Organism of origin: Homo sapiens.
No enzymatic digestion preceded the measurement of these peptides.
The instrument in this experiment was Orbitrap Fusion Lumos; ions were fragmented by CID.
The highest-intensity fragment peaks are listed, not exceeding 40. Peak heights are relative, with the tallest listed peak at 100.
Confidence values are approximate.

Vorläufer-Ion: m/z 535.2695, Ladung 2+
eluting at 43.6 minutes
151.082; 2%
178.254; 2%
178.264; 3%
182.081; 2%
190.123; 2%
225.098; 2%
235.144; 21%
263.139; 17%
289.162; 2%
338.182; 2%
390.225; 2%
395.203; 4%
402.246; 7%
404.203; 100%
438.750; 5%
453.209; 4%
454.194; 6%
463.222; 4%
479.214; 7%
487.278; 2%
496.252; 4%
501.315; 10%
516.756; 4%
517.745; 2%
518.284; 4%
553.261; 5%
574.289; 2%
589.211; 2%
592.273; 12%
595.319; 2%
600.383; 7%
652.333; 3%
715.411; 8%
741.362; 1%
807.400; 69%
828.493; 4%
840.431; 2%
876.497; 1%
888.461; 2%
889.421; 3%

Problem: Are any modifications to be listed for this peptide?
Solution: Nope.

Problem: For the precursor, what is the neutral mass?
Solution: It comes to 1068.524 Da, via (m/z − 1.00728) × 2.

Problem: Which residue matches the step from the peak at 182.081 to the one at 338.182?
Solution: For a gap of 156.101, the match is arginine (R), with residue mass 156.101.

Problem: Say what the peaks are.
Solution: 182.08 y1, 235.14 a2, 263.14 b2, 289.16 y5-H2O(2+), 338.18 y2, 395.20 y3, 404.20 y7(2+), 496.25 y4, 574.29 b5, 595.32 y5, 807.40 y7, 888.46 b8

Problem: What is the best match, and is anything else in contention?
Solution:
#1 YVPDVTGRY (99%)

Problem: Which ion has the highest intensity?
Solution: The ion y7(2+) gives the peak at m/z 404.203; it corresponds to the last 7 residues (PDVTGRY), charge 2+.

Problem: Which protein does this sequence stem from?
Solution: Filamin-A (FLNA, P21333), residues 1608 to 1616.